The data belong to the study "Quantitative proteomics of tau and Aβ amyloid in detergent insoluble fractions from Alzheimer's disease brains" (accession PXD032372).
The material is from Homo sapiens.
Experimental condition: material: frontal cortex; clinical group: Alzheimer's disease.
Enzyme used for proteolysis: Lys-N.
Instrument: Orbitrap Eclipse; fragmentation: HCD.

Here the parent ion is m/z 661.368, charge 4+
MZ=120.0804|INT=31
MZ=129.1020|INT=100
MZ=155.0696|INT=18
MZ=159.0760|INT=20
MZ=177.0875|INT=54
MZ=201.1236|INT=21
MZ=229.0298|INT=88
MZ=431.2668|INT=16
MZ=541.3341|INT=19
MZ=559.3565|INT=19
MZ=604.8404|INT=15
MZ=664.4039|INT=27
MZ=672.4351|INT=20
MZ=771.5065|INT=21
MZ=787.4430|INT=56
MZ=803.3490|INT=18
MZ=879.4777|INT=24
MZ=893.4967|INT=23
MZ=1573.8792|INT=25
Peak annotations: {"120.0804": "immonium F", "159.0760": "y2-H2O", "177.0875": "y2", "201.1236": "int SI", "431.2668": "int LFGL", "559.3565": "b5", "664.4039": "b12(2+)", "672.4351": "b6", "771.5065": "b7", "787.4430": "b14(2+)", "879.4777": "b16(2+)", "1573.8792": "b14"}
Putative peptide: KLFGLLVKDIEAMDPSILKGEPATG (0.90)
Modifications: none
Calculated monoisotopic mass: 2641.4401 Da
Explained intensity: 54%
Cleavages seen: 7 of 24
Species: Homo sapiens
Measured neutral mass: 2641.443 Da
Residues whose order the peaks leave open: K1-L5, K8-A12, M13-D14, P15-S16, I17-A23, T24-G25